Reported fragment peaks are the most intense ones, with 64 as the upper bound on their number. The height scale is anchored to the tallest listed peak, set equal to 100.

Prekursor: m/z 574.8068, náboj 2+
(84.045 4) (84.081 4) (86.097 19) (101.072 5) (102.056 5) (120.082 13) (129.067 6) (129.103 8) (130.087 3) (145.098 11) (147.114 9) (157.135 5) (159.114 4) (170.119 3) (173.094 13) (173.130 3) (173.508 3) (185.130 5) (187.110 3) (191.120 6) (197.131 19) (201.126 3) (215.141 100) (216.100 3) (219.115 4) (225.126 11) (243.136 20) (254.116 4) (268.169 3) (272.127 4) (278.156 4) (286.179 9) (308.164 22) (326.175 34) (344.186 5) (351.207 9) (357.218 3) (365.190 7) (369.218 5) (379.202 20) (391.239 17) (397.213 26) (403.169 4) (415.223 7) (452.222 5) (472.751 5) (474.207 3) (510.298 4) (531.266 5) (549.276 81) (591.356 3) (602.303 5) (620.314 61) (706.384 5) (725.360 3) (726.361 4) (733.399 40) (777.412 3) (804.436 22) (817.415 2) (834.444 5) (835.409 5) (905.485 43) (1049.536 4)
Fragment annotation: 84.05 (imm Q-NH3), 84.08 (imm K-NH3), 86.10 (imm L/I), 101.07 (imm Q), 120.08 (imm F), 129.10 (y1-H2O), 130.09 (y1-NH3), 147.11 (y1), 159.11 (a2), 187.11 (b2), 391.24 (y3), 472.75 (y8-H2O²⁺), 591.36 (y5), 706.38 (y6), 817.42 (y7-NH3), 834.44 (y7), 1049.54 (y9)
Suggested sequence: VSQQDSLPFK (90%)
Modified residues: none | Calculated monoisotopic mass: 1147.5873 Da | Bonds covered: 7 of 9 | From protein: Bifunctional purine biosynthesis protein ADE17 (ADE17, P38009) | Residues: 220-229 | Precursor neutral mass: 1147.599 Da | Order not fixed by the main ion series: S6-L7, P8-F9

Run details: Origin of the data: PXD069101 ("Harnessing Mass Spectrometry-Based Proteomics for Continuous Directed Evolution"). Species: Saccharomyces cerevisiae. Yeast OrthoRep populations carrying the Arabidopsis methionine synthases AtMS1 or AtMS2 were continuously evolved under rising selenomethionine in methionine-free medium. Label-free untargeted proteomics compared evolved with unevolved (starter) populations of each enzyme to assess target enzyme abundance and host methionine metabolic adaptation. The peptides result from digestion with trypsin. Peptide fragmentation: HCD.